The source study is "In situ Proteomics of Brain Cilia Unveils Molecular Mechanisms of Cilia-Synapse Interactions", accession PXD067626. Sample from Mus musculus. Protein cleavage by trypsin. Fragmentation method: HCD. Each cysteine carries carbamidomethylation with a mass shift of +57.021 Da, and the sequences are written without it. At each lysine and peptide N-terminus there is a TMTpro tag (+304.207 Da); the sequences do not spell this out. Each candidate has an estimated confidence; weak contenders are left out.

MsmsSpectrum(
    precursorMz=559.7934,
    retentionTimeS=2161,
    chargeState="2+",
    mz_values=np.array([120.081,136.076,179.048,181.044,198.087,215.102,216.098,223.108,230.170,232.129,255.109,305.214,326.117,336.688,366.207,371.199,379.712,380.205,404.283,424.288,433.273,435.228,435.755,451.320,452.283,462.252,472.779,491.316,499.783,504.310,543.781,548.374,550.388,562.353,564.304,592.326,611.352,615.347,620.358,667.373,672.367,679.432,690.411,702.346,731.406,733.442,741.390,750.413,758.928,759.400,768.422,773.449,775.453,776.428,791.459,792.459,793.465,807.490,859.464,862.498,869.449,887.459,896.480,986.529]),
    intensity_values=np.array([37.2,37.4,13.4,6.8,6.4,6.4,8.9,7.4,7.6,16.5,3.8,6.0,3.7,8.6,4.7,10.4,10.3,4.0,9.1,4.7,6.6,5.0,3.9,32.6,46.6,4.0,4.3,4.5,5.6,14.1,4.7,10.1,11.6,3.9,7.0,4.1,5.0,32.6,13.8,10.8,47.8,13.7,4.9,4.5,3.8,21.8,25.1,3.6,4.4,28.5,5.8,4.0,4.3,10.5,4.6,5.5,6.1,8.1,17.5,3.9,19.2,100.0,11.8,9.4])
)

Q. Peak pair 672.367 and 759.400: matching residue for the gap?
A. A difference of 87.033 is observed; it matches serine (S), residue mass 87.032.

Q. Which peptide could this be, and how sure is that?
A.
  FYGSQVN - near certain

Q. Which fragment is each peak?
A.
m/z 120.081: immonium F
m/z 136.076: immonium Y
m/z 198.087: internal SQ-H2O
m/z 215.102: y2-NH3
m/z 216.098: internal SQ
m/z 232.129: y2
m/z 305.214: tag ion
m/z 424.288: a1
m/z 452.283: b1
m/z 615.347: b2
m/z 672.367: b3
m/z 731.406: a4
m/z 741.390: b4-H2O
m/z 759.400: b4
m/z 859.464: a5
m/z 869.449: b5-H2O
m/z 887.459: b5
m/z 986.529: b6

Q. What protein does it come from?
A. Actin nucleation-promoting factor WASL (Wasl, Q91YD9), residues 171 to 177.